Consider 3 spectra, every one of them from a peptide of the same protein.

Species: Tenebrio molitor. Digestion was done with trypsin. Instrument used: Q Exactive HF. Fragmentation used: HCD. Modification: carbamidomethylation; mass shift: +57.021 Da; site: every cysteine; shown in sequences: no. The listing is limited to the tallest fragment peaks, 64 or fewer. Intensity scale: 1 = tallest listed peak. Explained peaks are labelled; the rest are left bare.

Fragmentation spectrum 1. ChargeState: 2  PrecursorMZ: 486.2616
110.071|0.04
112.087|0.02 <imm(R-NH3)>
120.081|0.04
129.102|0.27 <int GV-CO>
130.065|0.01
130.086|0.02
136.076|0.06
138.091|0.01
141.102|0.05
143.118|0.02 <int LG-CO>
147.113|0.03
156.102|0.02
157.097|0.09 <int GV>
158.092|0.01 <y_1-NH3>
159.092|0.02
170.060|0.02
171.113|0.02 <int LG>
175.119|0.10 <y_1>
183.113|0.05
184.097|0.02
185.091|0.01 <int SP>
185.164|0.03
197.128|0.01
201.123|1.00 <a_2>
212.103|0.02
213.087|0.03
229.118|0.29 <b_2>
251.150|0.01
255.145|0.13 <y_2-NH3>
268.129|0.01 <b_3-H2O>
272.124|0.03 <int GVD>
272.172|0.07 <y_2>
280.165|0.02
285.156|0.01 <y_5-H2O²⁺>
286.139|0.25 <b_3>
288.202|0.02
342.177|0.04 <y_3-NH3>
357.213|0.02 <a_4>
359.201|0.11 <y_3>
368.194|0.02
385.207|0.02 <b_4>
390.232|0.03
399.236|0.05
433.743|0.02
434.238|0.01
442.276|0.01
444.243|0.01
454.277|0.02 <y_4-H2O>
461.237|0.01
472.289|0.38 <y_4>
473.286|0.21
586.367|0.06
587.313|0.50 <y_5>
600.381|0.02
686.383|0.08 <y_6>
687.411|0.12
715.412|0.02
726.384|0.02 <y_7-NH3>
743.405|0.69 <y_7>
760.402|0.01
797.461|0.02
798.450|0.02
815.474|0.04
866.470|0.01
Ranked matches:
#1 DLGVDISPR, near certain, 99%

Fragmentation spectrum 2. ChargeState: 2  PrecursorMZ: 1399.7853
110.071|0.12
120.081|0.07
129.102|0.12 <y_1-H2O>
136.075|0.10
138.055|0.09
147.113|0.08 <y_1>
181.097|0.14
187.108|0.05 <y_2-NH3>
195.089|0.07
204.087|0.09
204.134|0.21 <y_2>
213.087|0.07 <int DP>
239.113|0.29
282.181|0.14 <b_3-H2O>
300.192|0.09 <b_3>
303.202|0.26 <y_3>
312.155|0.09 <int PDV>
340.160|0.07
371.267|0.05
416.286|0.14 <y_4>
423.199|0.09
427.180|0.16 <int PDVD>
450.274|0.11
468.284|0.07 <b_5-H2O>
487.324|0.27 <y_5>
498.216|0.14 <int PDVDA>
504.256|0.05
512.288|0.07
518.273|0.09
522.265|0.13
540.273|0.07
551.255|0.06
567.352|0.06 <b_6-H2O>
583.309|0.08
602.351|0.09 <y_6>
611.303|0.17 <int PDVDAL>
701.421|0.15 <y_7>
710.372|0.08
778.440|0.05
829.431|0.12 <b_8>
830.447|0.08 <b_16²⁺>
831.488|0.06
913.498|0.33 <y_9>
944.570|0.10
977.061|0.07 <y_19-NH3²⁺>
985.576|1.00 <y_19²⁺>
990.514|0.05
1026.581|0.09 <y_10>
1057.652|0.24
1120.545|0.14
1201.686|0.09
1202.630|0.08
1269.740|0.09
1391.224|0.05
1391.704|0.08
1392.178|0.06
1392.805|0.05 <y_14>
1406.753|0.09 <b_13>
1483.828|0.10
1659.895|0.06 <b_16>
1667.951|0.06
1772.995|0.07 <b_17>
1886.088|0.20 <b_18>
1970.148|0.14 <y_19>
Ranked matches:
#1 ISVVSVEDPPVRQPGVILPDVDALVGK, near certain, 99%

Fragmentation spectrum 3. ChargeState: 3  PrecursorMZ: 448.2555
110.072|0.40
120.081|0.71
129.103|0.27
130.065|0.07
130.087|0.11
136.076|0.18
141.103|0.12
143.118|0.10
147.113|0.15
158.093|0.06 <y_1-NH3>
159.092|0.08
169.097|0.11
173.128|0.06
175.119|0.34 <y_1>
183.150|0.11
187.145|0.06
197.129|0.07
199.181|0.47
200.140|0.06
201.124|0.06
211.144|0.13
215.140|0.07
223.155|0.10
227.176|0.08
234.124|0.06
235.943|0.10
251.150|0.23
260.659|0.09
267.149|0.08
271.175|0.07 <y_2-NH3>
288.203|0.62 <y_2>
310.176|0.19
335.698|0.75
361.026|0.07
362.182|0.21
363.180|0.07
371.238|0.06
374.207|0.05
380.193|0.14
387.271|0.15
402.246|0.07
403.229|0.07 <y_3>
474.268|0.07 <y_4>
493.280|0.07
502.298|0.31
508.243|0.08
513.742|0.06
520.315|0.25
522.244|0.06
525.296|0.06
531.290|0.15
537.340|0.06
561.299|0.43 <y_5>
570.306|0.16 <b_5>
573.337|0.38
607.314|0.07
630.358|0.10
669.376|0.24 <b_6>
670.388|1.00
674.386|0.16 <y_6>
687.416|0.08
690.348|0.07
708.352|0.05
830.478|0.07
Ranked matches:
#1 CKLPAVISADLR, near certain, 99%
Another precursor seems to contribute: HLEINPDHSIVENLR, 4+, precursor 447.24. Ions: b_2 251.150, b_3 380.193, y_3 402.246, b_4 493.280, y_4 531.290, y_5 630.358, y_7 830.478

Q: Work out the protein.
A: Electron transfer flavoprotein subunit beta (GEV33_008765, A0A8J6HG39).

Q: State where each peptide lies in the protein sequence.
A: CKLPAVISADLR (277-288), DLGVDISPR (315-323), ISVVSVEDPPVRQPGVILPDVDALVGK (324-350).

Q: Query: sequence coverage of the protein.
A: 48 of the 357 residues, or 13%.